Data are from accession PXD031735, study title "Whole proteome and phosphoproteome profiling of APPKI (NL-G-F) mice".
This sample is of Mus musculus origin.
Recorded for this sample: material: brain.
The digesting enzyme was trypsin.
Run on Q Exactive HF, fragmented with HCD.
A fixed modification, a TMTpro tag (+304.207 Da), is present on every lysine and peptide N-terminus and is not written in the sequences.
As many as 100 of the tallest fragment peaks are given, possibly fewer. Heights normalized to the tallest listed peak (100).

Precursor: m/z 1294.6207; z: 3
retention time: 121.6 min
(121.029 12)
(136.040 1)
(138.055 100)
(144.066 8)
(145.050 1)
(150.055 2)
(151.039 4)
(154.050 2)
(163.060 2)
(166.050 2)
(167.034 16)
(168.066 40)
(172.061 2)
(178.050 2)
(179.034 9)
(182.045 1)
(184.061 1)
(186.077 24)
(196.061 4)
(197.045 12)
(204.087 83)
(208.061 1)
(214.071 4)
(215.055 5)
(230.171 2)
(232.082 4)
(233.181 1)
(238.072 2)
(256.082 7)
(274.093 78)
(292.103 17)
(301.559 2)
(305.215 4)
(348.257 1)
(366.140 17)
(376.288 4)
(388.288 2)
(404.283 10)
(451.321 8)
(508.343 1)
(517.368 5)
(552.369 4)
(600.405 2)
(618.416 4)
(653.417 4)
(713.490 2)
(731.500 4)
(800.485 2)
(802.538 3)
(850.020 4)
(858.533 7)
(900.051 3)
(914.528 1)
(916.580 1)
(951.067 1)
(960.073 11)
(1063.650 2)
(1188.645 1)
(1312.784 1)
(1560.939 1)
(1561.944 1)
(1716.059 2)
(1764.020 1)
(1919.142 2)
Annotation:
- 138.055: HexNAc fragment oxonium
- 204.087: HexNAc oxonium
- 274.093: NeuAc-H2O oxonium
- 168.066: HexNAc-2H2O oxonium
- 186.077: HexNAc-H2O oxonium
- 366.140: HexHexNAc oxonium
- 292.103: NeuAc oxonium
- 960.073: Y1(2+)
- 404.283: b(1)
- 144.066: HexNAc fragment oxonium
- 451.321: y(1)
- 858.533: Y0(2+)
- 517.368: b(2)
- 305.215: intact tag
- 376.288: a(1)
- 618.416: b(3)
- 653.417: y(3)
- 552.369: y(2)
- 731.500: b(4)
- 802.538: b(5)
- 1716.059: Y0
- 800.485: y(4)
- 1919.142: Y1
- 713.490: b(4)-18
- 600.405: b(3)-18
- 1063.650: b(7)
- 916.580: b(6)
- 914.528: y(5)
- 1312.784: y(9)
Top hit: VLTLANFTTK, glycosylated (about 2165 Da of glycan, composition uncertain), taking the precursor as the M+1 isotope peak - probable, 90%
Precursor neutral mass: 3880.840 Da